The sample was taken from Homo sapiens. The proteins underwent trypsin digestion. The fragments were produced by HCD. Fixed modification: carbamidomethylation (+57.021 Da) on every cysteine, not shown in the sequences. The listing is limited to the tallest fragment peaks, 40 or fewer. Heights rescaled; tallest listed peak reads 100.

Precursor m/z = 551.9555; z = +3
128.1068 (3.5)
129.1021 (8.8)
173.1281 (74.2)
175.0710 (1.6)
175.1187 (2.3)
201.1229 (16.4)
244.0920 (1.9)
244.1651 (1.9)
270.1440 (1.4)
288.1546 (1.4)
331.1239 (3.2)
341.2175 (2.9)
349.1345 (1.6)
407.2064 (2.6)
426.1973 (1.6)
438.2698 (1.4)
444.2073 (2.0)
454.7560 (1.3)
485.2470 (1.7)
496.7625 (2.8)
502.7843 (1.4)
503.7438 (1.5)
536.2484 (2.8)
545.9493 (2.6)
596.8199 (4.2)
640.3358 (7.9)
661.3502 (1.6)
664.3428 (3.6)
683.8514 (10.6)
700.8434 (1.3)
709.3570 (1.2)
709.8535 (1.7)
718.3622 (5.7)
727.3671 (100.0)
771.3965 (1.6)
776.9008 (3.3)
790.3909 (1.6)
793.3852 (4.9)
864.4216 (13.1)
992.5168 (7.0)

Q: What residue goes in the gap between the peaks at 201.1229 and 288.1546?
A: The difference is 87.0317, which corresponds to serine (S), residue mass 87.0320.

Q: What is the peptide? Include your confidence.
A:
1. TVSSSSLKAEKETMR 0.99

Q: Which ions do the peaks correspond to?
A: 173.1281 a2, 175.0710 internal-SS, 175.1187 y1, 201.1229 b2, 270.1440 b3-H2O, 288.1546 b3, 349.1345 internal-SSSS, 407.2064 y3, 444.2073 b5-H2O, 485.2470 y13+++, 496.7625 y8++, 536.2484 y4, 545.9493 p-H2O+++, 596.8199 y10++, 640.3358 y11++, 664.3428 y5, 683.8514 y12++, 718.3622 y13-H2O++, 727.3671 y13++, 776.9008 y14++, 793.3852 y6, 864.4216 y7, 992.5168 y8